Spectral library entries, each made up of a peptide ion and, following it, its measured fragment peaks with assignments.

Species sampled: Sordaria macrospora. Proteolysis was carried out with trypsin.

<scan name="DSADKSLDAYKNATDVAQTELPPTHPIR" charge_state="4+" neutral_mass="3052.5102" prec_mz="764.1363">
<mz>212.097 226.155 231.096 283.139 301.800 385.255 389.131 456.242 522.312 623.356 665.640 700.349 717.341 720.416 800.437 817.467 832.373 839.374 839.887 874.897 903.412 930.558 1053.483 1053.970 1059.615 1060.581 1062.477 1066.467 1160.645 1161.632 1379.641 1595.714 1694.784 1765.813 1876.825 1893.876 1976.900 2077.954 2237.052</mz>
<intensity>2 1 4 2 3 4 1 2 1 1 2 2 1 19 2 100 4 2 1 1 4 9 1 2 3 2 2 7 4 2 1 14 13 9 1 5 11 2 2</intensity>
<label>"" "" "internal TE" "" "" "y3" "b4" "" "y4" "y5" "b19(3+)" "" "b7" "y6" "y7-17" "y7" "b8" "b16-17(2+)" "" "b17-17(2+)" "b9" "y8" "b20-18(2+)" "b20-17(2+)" "" "" "b20(2+)" "b10" "y10" "" "b13" "b15" "b16" "b17" "b18-17" "b18" "b19-18" "" "b21"</label>
</scan>
ID confidence: very high, 99%

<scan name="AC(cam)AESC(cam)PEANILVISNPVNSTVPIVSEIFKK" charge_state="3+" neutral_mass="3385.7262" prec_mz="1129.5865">
<mz>232.066 276.171 288.116 298.139 301.840 303.112 310.213 311.171 361.117 412.181 422.275 432.153 497.272 501.177 519.185 525.265 526.278 535.359 536.214 580.307 602.241 621.320 638.355 661.203 679.217 708.318 720.387 737.418 751.434 772.323 786.435 829.480 850.505 984.483 987.066 1060.638 1090.376 1159.715 1186.472 1203.466 1260.741 1316.543 1347.781 1354.757 1355.262 1415.617 1434.816 1435.261 1461.834 1478.809 1560.890 1578.806 1657.940 1771.967 1772.930 1840.976 1858.034 1858.988 1954.045 1971.083 1972.109 2070.161 2071.107 2184.239</mz>
<intensity>21 2 2 4 3 16 2 5 9 7 7 13 3 4 5 10 5 2 3 4 5 3 10 6 8 2 7 11 12 2 2 4 17 2 2 100 3 13 2 9 12 5 22 9 32 3 2 8 17 14 5 5 58 7 7 3 16 20 2 9 14 3 4 6</intensity>
<label>"" "internal FK" "internal AES" "internal PEA" "" "b3" "internal VPI" "internal NPV" "internal C(cam)AE" "internal PEAN" "y3" "b4" "" "b5-18" "b5" "internal PEANI" "" "y4" "" "" "" "" "" "b6-18" "b6" "" "" "" "y6" "" "" "y15(2+)" "y7" "" "" "y9" "b10" "y10" "b11-17" "b11" "y11" "b12" "y12" "y25(2+)" "" "b13" "" "" "y13" "" "y14" "" "y15" "y16" "" "" "" "" "" "" "y18" "" "" "y20"</label>
</scan>
ID confidence: very high, 99%